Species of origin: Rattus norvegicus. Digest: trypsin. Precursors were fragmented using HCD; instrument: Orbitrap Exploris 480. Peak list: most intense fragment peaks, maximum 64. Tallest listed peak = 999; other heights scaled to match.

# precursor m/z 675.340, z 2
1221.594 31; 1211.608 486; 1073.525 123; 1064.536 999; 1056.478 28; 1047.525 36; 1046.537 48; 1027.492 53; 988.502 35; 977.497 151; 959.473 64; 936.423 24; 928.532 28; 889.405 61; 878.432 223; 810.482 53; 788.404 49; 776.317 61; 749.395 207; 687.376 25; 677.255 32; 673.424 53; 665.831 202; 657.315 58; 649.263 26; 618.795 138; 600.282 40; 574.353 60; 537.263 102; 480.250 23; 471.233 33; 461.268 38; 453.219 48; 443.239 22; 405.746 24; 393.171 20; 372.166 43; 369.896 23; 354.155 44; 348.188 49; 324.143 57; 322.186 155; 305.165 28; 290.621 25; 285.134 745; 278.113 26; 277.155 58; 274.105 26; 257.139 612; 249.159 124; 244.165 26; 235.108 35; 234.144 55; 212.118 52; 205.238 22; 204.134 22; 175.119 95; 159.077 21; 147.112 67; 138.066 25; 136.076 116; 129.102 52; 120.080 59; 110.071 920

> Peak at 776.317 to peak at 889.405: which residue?
The residue mass of leucine or isoleucine (L/I) is 113.084, which matches the gap of 113.088.

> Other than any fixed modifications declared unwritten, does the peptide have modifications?
Yes, it has methylthio (MMTS) blocking on C4.

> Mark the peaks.
y1 at 147.112, y2 at 234.144, y3 at 348.188, y4 at 461.268, y5 at 574.353, y6 at 673.424, y7 at 810.482, y7^2 at 405.746, y8 at 959.473, y8^2 at 480.250, y9 at 1073.525, y9^2 at 537.263, y10^2 at 618.795, b2 at 277.155, b5 at 677.255, b6 at 776.317, b7 at 889.405, y1-H2O at 129.102, y8-H2O^2 at 471.233, a2 at 249.159, imm(H) at 110.071, imm(Y) at 136.076

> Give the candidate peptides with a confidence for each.
IYNC[Methylthio]HVLLNSK
Posterior probability: 99%
Probable co-eluting peptide: HFSVEGQLEFR [z=2] - y1 at 175.119, b2 at 285.134, y2 at 322.186, b3 at 372.166, y6 at 749.395, y7 at 878.432, y8 at 977.497, y9 at 1064.536, y10 at 1211.608